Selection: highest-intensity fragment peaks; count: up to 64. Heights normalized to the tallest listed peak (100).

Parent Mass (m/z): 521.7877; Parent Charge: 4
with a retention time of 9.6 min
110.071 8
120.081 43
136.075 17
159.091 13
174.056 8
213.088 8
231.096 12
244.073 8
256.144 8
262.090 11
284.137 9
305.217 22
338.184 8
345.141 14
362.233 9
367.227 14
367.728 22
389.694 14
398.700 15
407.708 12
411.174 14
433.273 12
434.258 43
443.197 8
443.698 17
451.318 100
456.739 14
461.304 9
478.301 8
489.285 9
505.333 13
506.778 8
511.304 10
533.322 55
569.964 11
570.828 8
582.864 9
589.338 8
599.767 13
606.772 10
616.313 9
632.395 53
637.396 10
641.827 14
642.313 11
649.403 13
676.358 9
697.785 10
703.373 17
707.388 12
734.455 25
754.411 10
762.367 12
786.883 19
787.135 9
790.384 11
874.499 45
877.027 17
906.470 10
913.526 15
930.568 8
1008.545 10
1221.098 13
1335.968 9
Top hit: [TMTpro]-EVVC[Carbamidomethyl]TENLTPWK[TMTpro]
ID confidence: very high
Calculated mass: 2083.1269 Da | Backbone bonds with an ion: 6 of 11 | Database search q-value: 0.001 | From protein: GPI-anchor transamidase component PIGT (PIGT, Q969N2) | Taxon: Homo sapiens | Neutral mass: 2083.122 Da | Order taken from the database: C4-T9
Fragment assignments: {"451.318": "y1", "637.396": "y2", "734.455": "y3", "367.728": "y3 2+", "434.258": "b1", "533.322": "b2", "632.395": "b3", "930.568": "y5-H2O", "505.333": "a2", "345.141": "internal-TEN", "159.091": "immonium W"}

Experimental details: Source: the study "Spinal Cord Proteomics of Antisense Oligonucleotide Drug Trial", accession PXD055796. Source organism: Homo sapiens. Conditions of this sample: run type: fraction series; material: spinal cord tissue; extract: high-pH reversed-phase peptide fraction; fraction: 87. Enzyme used for proteolysis: trypsin. Instrument: Orbitrap Astral, HCD.